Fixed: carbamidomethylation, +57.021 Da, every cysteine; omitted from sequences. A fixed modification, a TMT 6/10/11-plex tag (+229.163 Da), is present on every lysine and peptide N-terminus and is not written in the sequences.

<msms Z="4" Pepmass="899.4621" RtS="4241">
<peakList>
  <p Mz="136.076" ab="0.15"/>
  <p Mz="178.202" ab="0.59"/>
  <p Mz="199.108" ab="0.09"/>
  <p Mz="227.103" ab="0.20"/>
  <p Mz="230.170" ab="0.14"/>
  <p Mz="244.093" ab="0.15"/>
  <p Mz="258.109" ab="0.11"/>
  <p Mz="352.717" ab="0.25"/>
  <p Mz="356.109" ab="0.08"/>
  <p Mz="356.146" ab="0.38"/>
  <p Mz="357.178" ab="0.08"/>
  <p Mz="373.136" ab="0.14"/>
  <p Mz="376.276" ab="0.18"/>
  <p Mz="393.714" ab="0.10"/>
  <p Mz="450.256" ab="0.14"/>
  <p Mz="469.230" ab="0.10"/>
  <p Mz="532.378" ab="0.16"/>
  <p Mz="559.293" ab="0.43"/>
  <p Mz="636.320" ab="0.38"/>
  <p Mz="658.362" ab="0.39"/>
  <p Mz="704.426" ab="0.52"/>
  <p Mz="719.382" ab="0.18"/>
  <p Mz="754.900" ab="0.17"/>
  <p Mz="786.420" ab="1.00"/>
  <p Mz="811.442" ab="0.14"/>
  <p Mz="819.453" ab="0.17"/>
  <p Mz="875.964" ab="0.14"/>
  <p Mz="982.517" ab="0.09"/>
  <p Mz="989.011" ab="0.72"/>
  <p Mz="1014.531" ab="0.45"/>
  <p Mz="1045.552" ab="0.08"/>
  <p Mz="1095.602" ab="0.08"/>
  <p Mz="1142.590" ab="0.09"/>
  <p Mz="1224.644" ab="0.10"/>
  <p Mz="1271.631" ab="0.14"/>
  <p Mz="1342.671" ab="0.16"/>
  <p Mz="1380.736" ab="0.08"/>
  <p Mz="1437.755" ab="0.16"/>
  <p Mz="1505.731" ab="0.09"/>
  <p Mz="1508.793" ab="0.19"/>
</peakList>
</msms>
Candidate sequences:
* DVDVQIDQEAYLPEEIAGGVEIYN[Deamidated]GDRK (confidence 0.99)
Calculated mass: 3593.8143 Da
Error: +1.4 ppm
Bond coverage: 21 of 27
Precursor neutral mass: 3593.819 Da
Ion assignments: 136.076 is imm. Y, 199.108 is PE-CO internal, 227.103 is PE internal, 230.170 is intact tag, 244.093 is DQ internal, 258.109 is QE internal, 352.717 is y4²⁺, 356.146 is PEE internal, 357.178 is QID internal, 373.136 is DQE internal, 376.276 is y1, 469.230 is LPEE internal, 532.378 is y2, 559.293 is b3, 658.362 is b4, 704.426 is y4, 719.382 is y11²⁺, 754.900 is y12²⁺, 786.420 is b5, 811.442 is y13²⁺, 819.453 is y5, 875.964 is y14²⁺, 982.517 is y6, 989.011 is y16²⁺, 1014.531 is b7, 1045.552 is y17²⁺, 1095.602 is y7, 1142.590 is b8, 1224.644 is y8, 1271.631 is b9, 1342.671 is b10, 1380.736 is y10, 1437.755 is y11, 1505.731 is b11, 1508.793 is y12

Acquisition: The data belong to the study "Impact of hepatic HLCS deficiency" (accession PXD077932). Sample from Mus musculus. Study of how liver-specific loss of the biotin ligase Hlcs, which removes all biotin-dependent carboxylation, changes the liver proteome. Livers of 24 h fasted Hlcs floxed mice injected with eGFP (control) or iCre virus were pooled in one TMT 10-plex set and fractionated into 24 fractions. The sample: run type: fraction series; material: liver; genotype: Hlcs floxed; time: 24 h fasted; tmt mix: eGFP-injected control and iCre-injected Hlcs liver knockout; fraction: 20. The peptides result from digestion with trypsin. Instrument: Orbitrap Fusion Lumos (fragmentation by HCD).